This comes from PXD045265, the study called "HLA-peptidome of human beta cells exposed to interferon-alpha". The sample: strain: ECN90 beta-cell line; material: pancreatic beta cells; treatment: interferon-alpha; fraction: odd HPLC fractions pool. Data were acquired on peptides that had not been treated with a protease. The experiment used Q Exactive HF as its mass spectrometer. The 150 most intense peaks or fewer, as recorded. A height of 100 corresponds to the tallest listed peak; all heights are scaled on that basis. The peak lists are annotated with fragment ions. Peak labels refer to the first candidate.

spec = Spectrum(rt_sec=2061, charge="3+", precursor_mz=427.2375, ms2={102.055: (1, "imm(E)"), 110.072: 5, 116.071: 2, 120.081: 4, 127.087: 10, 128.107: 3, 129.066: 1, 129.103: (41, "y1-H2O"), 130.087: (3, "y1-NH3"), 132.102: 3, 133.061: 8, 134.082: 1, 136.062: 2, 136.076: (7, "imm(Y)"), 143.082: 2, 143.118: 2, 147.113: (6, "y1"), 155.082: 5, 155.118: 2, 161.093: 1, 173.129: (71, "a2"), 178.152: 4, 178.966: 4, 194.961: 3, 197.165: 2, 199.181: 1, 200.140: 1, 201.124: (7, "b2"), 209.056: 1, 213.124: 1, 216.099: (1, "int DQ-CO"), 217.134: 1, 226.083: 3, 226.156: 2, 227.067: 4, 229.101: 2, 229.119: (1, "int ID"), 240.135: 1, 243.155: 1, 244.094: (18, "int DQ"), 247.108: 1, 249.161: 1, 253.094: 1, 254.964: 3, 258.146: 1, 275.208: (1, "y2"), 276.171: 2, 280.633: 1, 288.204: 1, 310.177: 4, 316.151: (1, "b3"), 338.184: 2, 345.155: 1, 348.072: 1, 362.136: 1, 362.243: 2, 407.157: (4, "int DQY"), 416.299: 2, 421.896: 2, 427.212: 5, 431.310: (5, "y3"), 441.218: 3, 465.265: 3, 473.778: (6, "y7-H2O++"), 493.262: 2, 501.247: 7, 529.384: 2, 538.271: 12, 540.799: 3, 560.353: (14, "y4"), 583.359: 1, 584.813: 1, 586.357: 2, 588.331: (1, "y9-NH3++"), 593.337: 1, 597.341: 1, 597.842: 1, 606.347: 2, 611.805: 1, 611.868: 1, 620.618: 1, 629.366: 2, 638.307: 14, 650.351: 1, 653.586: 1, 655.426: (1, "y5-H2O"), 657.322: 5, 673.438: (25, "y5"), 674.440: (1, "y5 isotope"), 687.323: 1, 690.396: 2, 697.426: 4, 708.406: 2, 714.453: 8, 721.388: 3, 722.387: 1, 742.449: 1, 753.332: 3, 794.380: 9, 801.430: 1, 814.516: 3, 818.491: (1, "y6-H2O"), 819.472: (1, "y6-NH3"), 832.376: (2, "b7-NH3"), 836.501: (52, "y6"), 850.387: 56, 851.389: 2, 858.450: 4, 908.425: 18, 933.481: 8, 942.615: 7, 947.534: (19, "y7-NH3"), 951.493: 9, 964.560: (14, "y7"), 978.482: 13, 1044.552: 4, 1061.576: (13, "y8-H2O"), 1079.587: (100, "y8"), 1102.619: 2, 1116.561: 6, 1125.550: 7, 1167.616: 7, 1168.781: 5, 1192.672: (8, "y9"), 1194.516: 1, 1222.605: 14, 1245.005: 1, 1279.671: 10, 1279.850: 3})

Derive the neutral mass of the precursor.
The neutral mass is 1278.691 Da, from (m/z − 1.00728) × 3.

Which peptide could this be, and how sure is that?
SIDQYIERKK, almost certain, 99%
Probable co-eluting peptide: GPFKPDHYRY [z=3] - 155.082: b2; 338.184: y2; 501.247: y3; 638.307: y4; 753.332: y5; 850.387: y6; 978.482: y7; 1125.550: y8; 1222.605: y9